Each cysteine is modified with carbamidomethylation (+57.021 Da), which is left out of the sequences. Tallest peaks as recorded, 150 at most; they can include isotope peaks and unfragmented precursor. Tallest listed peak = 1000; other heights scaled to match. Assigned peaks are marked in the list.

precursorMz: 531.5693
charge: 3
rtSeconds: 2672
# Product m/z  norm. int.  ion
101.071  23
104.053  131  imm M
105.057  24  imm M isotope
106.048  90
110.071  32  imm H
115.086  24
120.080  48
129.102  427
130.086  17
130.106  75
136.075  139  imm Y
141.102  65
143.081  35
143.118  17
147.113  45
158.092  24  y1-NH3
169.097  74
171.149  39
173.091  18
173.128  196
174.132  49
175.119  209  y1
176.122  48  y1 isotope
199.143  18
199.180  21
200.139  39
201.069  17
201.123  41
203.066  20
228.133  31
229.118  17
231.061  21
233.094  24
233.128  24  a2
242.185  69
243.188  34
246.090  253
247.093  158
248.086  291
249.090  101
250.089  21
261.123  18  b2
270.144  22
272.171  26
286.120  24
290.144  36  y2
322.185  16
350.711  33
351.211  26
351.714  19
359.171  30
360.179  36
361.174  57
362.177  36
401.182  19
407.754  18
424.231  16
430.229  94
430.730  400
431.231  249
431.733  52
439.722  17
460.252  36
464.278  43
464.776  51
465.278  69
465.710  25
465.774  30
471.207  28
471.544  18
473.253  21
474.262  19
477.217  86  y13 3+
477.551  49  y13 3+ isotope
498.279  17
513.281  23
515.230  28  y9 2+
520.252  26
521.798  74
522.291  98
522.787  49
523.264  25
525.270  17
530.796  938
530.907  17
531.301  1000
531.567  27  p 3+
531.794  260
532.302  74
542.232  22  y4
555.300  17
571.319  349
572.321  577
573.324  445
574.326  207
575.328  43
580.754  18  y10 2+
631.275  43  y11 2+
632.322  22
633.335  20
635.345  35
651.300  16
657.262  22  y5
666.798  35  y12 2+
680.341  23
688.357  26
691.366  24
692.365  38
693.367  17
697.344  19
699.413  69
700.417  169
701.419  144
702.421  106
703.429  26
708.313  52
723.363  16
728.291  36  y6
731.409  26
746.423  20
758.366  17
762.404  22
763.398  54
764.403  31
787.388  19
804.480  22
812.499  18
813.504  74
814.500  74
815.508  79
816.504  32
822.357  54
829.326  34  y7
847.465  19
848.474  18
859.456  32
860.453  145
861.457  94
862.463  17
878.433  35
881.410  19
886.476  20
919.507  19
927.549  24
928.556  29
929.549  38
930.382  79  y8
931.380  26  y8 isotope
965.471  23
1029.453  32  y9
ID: YPATMVTTADHDDR [90%]
Elemental formula: C66H101N19O25S | Theoretical neutral mass: 1591.6937 Da | Intensity explained: 11% | Backbone bonds with an ion: 12 of 13 | Precursor neutral mass: 1591.686 Da

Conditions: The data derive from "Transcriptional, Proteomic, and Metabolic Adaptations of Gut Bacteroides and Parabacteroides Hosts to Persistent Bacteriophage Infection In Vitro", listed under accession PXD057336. Protein digestion was performed with trypsin. Mass spectrometer: Orbitrap Exploris 480. Fragmentation method: HCD.